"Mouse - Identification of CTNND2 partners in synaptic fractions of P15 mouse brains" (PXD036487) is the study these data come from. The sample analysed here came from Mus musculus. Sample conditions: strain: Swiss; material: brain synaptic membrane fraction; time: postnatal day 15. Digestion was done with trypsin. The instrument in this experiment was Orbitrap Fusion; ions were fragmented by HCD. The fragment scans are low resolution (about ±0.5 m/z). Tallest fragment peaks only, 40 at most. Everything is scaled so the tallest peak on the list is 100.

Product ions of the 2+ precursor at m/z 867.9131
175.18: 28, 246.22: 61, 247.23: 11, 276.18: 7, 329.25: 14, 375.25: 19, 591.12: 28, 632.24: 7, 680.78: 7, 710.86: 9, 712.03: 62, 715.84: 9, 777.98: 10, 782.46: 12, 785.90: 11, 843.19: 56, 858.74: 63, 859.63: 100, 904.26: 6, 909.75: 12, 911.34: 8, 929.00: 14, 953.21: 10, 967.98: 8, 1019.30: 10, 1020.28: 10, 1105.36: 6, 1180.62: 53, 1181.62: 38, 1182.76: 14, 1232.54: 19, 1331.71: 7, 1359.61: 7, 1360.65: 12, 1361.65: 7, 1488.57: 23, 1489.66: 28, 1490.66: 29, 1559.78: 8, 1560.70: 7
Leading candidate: NATGCLRNVSSAGEEAR
Assignment confidence: 0.90
Mods: none; Elemental formula: C67H115N25O27S; Mass error: +0.1 ppm; Explained intensity: 34%; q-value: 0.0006; Protein: Catenin delta-2 (Ctnnd2, O35927)
Peaks accounted for:
p-H2O 2+ 858.74
y(2) 246.22
b(15) iso1 1490.66
y(1) 175.18
b(15) 1489.66
y(3) 375.25
b(14) 1360.65
y(14)-H2O 2+ 715.84
b(9)-H2O 911.34
b(16) 1560.70
y(6) 632.24
b(14) iso1 1361.65
b(14) 2+ 680.78